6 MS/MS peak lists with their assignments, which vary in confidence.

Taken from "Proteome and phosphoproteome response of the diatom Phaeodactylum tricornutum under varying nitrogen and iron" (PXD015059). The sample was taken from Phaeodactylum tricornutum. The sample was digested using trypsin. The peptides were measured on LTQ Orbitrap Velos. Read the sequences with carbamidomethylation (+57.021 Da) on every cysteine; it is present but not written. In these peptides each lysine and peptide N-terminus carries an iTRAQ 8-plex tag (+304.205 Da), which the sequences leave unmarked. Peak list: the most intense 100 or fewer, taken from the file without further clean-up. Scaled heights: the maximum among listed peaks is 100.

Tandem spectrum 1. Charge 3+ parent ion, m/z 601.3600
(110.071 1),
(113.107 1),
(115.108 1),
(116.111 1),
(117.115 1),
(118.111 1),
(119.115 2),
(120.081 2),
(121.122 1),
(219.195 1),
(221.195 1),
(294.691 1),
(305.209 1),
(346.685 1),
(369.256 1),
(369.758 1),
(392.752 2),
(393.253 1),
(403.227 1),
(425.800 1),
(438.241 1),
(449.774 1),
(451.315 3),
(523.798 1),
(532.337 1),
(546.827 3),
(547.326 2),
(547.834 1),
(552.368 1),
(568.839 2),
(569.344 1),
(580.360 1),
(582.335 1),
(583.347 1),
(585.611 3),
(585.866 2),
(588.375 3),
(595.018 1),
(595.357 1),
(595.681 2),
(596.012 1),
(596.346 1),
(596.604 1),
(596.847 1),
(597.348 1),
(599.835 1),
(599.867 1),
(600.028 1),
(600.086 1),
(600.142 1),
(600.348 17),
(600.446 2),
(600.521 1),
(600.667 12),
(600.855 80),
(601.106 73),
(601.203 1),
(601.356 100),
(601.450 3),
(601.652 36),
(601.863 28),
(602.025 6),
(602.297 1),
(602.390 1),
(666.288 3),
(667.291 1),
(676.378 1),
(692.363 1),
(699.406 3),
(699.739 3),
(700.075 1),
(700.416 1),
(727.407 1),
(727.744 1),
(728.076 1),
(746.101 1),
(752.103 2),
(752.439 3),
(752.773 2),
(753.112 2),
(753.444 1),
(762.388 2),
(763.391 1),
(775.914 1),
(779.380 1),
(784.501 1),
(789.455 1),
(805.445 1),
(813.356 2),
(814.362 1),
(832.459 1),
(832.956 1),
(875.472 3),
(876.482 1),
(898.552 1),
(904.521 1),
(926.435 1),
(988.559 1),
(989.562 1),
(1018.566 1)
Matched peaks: 110.071 = imm H; 113.107 = reporter ion; 115.108 = reporter ion; 116.111 = reporter ion; 117.115 = reporter ion; 118.111 = reporter ion; 119.115 = reporter ion; 121.122 = reporter ion; 294.691 = y2²⁺; 392.752 = y4²⁺; 393.253 = y4²⁺ 13C; 449.774 = y5²⁺; 451.315 = y1; 588.375 = y2; 595.357 = p-H2O³⁺; 595.681 = p-NH3³⁺; 596.012 = p-NH3³⁺ 13C; 596.346 = p-NH3³⁺ 13C2; 601.356 = p³⁺; 676.378 = b9²⁺; 692.363 = b3; 784.501 = y4; 805.445 = b4; 898.552 = y5; 904.521 = b5; 1018.566 = b6
Rank 1: ANW[+15.9949]IVNPVHK
Estimated confidence: 55%

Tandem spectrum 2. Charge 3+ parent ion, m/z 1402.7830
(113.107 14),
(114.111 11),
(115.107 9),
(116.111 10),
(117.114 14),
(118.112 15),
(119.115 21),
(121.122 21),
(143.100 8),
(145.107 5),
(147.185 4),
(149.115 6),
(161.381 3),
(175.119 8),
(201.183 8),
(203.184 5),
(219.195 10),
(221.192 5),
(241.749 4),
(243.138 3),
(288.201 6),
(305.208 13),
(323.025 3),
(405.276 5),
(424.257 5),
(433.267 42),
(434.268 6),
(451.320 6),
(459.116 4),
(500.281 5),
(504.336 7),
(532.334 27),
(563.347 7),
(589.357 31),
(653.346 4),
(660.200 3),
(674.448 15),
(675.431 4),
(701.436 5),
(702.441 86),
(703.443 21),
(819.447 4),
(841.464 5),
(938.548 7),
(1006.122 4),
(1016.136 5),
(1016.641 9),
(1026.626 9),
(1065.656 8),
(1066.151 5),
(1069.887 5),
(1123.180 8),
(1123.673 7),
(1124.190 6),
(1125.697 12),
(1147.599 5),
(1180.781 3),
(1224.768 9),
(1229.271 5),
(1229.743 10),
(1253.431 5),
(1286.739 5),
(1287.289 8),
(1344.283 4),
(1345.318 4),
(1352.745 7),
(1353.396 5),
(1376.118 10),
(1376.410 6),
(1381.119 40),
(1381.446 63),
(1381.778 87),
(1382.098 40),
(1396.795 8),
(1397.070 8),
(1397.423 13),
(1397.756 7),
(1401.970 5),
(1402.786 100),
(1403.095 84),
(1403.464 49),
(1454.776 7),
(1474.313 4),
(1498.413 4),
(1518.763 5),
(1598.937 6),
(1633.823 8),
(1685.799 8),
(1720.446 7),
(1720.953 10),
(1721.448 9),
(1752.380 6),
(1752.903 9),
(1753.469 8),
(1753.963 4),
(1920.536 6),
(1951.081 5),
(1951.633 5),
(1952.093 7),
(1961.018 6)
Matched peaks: 113.107 = reporter ion; 114.111 = reporter ion; 115.107 = reporter ion; 116.111 = reporter ion; 117.114 = reporter ion; 118.112 = reporter ion; 119.115 = reporter ion; 121.122 = reporter ion; 175.119 = y1; 288.201 = y2; 405.276 = a1; 424.257 = internal PNLV; 433.267 = b1; 434.268 = b1 13C; 500.281 = y4-CH4SO; 504.336 = a2; 532.334 = b2; 589.357 = b3; 674.448 = a4; 702.441 = b4; 703.443 = b4 13C; 1016.136 = b13²⁺; 1016.641 = b13²⁺ 13C; 1026.626 = b7; 1065.656 = b14²⁺; 1066.151 = b14²⁺ 13C; 1123.180 = b15²⁺; 1123.673 = b15²⁺ 13C; 1125.697 = b8; 1147.599 = y9; 1224.768 = b9; 1229.271 = b17²⁺; 1344.283 = b19²⁺; 1381.119 = p-CH4SO³⁺; 1381.446 = p-CH4SO³⁺ 13C; 1381.778 = p-CH4SO³⁺ 13C2; 1396.795 = p-NH3³⁺; 1454.776 = y12-CH4SO; 1518.763 = y12; 1598.937 = b12; 1633.823 = y13; 1951.081 = b29-NH3²⁺
Rank 1: QVGIPNLVVFLNKVDLVDDEELLELVEM[+15.9949]EIR via the M+1 peak
Estimated confidence: 99%
Molecular formula: C175[13C]14H314N44[15N]2O58S | Explained intensity: 53% | Protein: Elongation factor Tu, chloroplastic (TufA, B7GA11) | Order not fixed by the main ion series: P5-L7, F10-N12, L16-V17, E20-L22, L23-E29

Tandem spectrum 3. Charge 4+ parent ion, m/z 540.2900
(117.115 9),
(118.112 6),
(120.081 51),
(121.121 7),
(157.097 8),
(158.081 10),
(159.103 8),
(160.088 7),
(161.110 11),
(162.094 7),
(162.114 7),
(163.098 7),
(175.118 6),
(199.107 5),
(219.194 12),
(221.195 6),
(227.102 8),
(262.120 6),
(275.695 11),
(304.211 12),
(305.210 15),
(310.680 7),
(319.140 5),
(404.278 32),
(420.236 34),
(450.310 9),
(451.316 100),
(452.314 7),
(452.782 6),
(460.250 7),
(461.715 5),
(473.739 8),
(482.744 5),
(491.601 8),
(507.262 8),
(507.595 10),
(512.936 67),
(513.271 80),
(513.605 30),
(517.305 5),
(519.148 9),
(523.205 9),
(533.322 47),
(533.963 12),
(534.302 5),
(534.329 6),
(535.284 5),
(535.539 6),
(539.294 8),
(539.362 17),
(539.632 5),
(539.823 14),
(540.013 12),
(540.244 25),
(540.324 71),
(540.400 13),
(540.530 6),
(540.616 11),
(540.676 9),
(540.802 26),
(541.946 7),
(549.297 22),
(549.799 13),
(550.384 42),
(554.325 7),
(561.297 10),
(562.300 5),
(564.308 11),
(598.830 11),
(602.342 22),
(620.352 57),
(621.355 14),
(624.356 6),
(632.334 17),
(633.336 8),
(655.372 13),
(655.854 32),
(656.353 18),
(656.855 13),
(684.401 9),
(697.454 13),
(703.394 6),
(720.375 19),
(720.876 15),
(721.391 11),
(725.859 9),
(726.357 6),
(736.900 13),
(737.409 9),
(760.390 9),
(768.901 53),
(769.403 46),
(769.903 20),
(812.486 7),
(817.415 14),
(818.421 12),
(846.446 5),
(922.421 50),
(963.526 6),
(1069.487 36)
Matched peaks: 117.115 = reporter ion; 118.112 = reporter ion; 121.121 = reporter ion; 175.118 = y1; 304.211 = y2²⁺; 305.210 = cleaved tag; 420.236 = b1; 512.936 = y10³⁺; 513.271 = y10³⁺ 13C; 513.605 = y10³⁺ 13C2; 533.322 = b2; 534.329 = b2 13C; 535.284 = p-H2O⁴⁺; 535.539 = p-NH3⁴⁺; 541.946 = y11³⁺; 549.297 = y6²⁺; 549.799 = y6²⁺ 13C; 598.830 = y7²⁺; 602.342 = b3-H2O; 620.352 = b3; 621.355 = b3 13C; 655.854 = y8²⁺; 656.353 = y8²⁺ 13C; 656.855 = y8²⁺ 13C2; 720.375 = y9²⁺; 720.876 = y9²⁺ 13C; 736.900 = y10-CH4SO²⁺; 760.390 = y10-NH3²⁺; 768.901 = y10²⁺; 769.403 = y10²⁺ 13C; 769.903 = y10²⁺ 13C2; 846.446 = b5
Rank 1: DLSPENVM[+15.9949]IDDKR via the M+2 peak
Estimated confidence: 99%
Molecular formula: C77[13C]14H154N24[15N]2O31S | Explained intensity: 43% | Protein: Protein kinase domain-containing protein (PTTT1_LOCUS25864, A0A8J9TNC9) | Order not fixed by the main ion series: M8-D11

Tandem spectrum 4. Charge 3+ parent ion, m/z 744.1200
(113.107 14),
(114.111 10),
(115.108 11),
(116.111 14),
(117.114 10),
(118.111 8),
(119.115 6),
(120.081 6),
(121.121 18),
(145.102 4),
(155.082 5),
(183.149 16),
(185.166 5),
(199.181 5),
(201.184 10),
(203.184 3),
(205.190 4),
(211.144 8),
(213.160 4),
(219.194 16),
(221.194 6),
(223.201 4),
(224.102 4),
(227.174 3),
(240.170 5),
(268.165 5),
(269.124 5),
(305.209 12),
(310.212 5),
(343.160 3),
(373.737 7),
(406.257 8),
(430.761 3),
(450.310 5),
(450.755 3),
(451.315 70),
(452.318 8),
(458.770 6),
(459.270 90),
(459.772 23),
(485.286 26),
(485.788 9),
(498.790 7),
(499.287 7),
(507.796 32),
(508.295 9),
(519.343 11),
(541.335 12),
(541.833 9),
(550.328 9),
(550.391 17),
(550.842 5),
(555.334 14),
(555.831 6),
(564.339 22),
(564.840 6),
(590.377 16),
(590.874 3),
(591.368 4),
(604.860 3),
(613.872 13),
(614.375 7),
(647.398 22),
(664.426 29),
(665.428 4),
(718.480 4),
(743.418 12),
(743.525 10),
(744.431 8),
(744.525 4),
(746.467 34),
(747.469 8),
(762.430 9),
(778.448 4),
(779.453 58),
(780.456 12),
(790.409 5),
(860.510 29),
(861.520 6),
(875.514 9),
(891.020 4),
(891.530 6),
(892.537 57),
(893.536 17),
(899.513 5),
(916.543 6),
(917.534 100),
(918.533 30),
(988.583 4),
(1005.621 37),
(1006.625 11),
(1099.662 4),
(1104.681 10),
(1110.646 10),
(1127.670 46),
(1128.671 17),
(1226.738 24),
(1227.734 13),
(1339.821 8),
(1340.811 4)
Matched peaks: 113.107 = reporter ion; 114.111 = reporter ion; 115.108 = reporter ion; 116.111 = reporter ion; 117.114 = reporter ion; 118.111 = reporter ion; 119.115 = reporter ion; 121.121 = reporter ion; 406.257 = b1; 430.761 = y6²⁺; 450.755 = y7-NH3²⁺; 451.315 = y1; 452.318 = y1 13C; 459.270 = y7²⁺; 459.772 = y7²⁺ 13C; 591.368 = y3-H2O; 664.426 = y11²⁺; 860.510 = y6; 861.520 = y6 13C; 899.513 = y7-H2O; 917.534 = y7; 918.533 = y7 13C; 988.583 = y8; 1110.646 = b8-NH3; 1127.670 = b8; 1128.671 = b8 13C
Rank 1: TGNLPNLILAGPPGTGK via the M+2 peak
Estimated confidence: 50%

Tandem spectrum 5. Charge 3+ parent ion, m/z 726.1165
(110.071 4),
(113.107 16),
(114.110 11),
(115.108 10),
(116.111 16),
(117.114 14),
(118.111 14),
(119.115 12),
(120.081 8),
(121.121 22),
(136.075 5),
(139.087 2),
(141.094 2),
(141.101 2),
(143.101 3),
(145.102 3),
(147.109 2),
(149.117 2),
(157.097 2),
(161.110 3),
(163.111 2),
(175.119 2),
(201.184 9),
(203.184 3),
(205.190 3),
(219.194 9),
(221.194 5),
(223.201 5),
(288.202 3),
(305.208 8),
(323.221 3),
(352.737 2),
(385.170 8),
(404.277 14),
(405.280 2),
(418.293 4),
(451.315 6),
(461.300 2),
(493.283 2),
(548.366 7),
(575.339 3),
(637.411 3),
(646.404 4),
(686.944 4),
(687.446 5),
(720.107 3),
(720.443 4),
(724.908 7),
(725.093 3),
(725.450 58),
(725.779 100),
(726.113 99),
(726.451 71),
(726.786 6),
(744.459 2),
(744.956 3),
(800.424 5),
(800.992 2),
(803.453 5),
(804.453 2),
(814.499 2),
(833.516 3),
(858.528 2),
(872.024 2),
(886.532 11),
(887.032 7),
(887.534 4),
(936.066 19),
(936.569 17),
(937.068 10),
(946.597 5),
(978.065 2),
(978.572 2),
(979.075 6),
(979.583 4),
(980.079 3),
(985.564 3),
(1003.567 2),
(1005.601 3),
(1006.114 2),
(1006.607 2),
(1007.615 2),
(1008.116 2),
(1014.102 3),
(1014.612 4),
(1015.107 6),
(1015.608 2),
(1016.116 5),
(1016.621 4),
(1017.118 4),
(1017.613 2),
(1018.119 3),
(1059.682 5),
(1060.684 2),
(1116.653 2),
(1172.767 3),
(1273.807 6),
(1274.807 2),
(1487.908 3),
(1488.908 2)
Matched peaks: 113.107 = reporter ion; 114.110 = reporter ion; 115.108 = reporter ion; 116.111 = reporter ion; 117.114 = reporter ion; 118.111 = reporter ion; 119.115 = reporter ion; 121.121 = reporter ion; 352.737 = y3²⁺; 404.277 = b1; 405.280 = b1 13C; 451.315 = y1; 461.300 = b2; 548.366 = y2; 575.339 = b3; 637.411 = y8²⁺; 686.944 = y9²⁺; 687.446 = y3-NH3; 720.107 = p-NH3³⁺; 720.443 = p-NH3³⁺ 13C; 725.779 = p³⁺; 726.113 = p³⁺ 13C; 726.451 = p³⁺ 13C2; 726.786 = p³⁺ 13C3; 744.459 = y10²⁺; 744.956 = y10²⁺ 13C; 800.992 = y11²⁺; 803.453 = b5; 804.453 = b5 13C; 814.499 = b12²⁺; 833.516 = y4; 886.532 = y13²⁺; 887.032 = y13²⁺ 13C; 887.534 = y13²⁺ 13C2; 946.597 = y5; 985.564 = b7-H2O; 1003.567 = b7; 1059.682 = y6; 1060.684 = y6 13C; 1116.653 = b8; 1172.767 = y7; 1273.807 = y8; 1274.807 = y8 13C; 1487.908 = y10; 1488.908 = y10 13C
Rank 1: VGNIDVTLILERPK via the M+1 peak
Estimated confidence: 99%
Molecular formula: C84[13C]14H171N25[15N]2O27 | Explained intensity: 64% | Order not fixed by the main ion series: none

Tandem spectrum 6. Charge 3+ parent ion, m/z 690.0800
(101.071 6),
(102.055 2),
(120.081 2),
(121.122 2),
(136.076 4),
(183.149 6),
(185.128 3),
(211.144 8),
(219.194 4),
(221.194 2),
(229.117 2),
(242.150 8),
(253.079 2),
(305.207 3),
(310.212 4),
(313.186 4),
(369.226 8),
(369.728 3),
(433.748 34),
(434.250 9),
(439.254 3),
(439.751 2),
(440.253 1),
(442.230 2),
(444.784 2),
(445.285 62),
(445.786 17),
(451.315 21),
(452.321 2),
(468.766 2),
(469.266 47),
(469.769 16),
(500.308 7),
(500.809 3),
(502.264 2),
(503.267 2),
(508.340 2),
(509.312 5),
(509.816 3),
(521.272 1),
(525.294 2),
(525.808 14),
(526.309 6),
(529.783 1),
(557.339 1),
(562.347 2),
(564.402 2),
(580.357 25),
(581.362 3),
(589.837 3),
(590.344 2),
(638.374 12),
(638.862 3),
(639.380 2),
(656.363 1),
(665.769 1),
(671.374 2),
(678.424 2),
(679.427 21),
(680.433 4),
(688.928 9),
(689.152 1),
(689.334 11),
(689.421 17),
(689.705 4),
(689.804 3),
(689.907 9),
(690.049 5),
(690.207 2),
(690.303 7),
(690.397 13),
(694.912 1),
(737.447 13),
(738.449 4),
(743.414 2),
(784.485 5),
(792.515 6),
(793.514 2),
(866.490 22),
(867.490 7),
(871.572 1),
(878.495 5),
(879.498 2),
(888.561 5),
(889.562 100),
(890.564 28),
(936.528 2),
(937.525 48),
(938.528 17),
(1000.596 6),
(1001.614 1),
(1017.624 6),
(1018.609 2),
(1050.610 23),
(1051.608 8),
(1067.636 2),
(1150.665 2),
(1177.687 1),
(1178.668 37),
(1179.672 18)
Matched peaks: 101.071 = imm Q; 102.055 = imm E; 121.122 = reporter ion; 136.076 = imm Y; 183.149 = internal PL-CO; 185.128 = internal AL; 211.144 = internal PL; 229.117 = internal VE; 242.150 = internal LQ; 310.212 = internal PLV; 313.186 = internal ALQ; 439.254 = internal PLVE; 440.253 = internal PLVE 13C; 442.230 = internal EALQ; 445.285 = y5²⁺; 445.786 = y5²⁺ 13C; 451.315 = y1; 452.321 = y1 13C; 500.308 = y6-H2O²⁺; 500.809 = y6-H2O²⁺ 13C; 509.312 = y6²⁺; 509.816 = y6²⁺ 13C; 525.294 = b2; 557.339 = y7-NH3²⁺; 562.347 = y2-H2O; 580.357 = y2; 581.362 = y2 13C; 638.374 = b3; 639.380 = b3 13C; 679.427 = y3; 680.433 = y3 13C; 737.447 = b4; 738.449 = b4 13C; 792.515 = y4; 793.514 = y4 13C; 866.490 = b5; 867.490 = b5 13C; 889.562 = y5; 890.564 = y5 13C; 937.525 = b6; 938.528 = b6 13C; 1000.596 = y6-NH3; 1017.624 = y6; 1050.610 = b7; 1051.608 = b7 13C; 1178.668 = b8; 1179.672 = b8 13C
Rank 1: GYLVEALQPLVEK via the M+1 peak
Estimated confidence: 99%
Molecular formula: C82[13C]14H159N21[15N]2O26 | Explained intensity: 67% | Order not fixed by the main ion series: G1-Y2